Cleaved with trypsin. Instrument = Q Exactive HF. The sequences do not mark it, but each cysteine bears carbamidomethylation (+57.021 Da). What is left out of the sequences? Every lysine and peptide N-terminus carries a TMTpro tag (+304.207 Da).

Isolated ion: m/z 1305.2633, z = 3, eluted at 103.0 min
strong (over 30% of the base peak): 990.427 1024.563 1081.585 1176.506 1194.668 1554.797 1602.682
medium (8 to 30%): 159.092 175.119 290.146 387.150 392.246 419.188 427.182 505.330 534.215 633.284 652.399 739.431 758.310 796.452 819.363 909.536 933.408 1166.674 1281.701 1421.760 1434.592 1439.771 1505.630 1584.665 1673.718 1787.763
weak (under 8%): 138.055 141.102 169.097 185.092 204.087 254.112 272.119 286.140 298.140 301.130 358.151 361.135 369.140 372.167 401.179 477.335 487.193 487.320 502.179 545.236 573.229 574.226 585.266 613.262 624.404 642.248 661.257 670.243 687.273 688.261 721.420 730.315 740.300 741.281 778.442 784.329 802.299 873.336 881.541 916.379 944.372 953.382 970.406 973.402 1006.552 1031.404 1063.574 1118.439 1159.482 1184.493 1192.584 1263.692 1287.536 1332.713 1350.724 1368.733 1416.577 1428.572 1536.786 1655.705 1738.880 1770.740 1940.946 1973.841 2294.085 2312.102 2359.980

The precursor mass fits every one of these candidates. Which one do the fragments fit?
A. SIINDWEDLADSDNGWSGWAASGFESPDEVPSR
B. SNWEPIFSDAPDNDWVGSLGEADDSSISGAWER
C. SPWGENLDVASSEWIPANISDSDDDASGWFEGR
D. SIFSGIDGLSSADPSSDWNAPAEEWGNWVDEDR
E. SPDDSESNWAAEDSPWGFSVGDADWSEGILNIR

D
Matched b and y ion counts: 3 for A, 2 for B, 3 for C, 32 for D and 3 for E.

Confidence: 0.99
Peak assignments: internal AP-28 at 141.102 | immonium W at 159.092 | internal AP at 169.097 | y1 at 175.119 | internal PS at 185.092 | internal GID at 286.140 | y2 at 290.146 | internal PAE at 298.140 | internal WN at 301.130 | internal WGN at 358.151 | internal SSAD at 361.135 | internal WNA at 372.167 | internal DPSS at 387.150 | b1 at 392.246 | y3-18 at 401.179 | y3 at 419.188 | internal PAEE at 427.182 | a2 at 477.335 | internal DWNA at 487.193 | b2-18 at 487.320 | b2 at 505.330 | y4 at 534.215 | internal PSSDW at 573.229 | internal PAEEW at 613.262 | a3 at 624.404 | y5 at 633.284 | b3 at 652.399 | internal PSSDWN at 687.273 | b4-18 at 721.420 | b4 at 739.431 | b5-18 at 778.442 | b5 at 796.452 | y6 at 819.363 | a6 at 881.541 | b6 at 909.536 | y7-17 at 916.379 | y7 at 933.408 | y8-17 at 973.402 | y8 at 990.427 | b7-18 at 1006.552 | b7 at 1024.563 | b8-18 at 1063.574 | b8 at 1081.585 | y9-17 at 1159.482 | a9 at 1166.674 | y9 at 1176.506 | b9 at 1194.668 | b10-18 at 1263.692 | b10 at 1281.701 | y10-18 at 1287.536 | b11-18 at 1350.724 | b11 at 1368.733 | y11-18 at 1416.577 | b12-18 at 1421.760 | y11 at 1434.592 | b12 at 1439.771 | y12 at 1505.630 | b13-18 at 1536.786 | b13 at 1554.797 | y13-18 at 1584.665 | y13 at 1602.682 | y14-18 at 1655.705 | y14 at 1673.718 | b15 at 1738.880 | y15-17 at 1770.740 | y15 at 1787.763 | b17 at 1940.946 | y16 at 1973.841 | b20-18 at 2294.085 | b20 at 2312.102 | y20 at 2359.980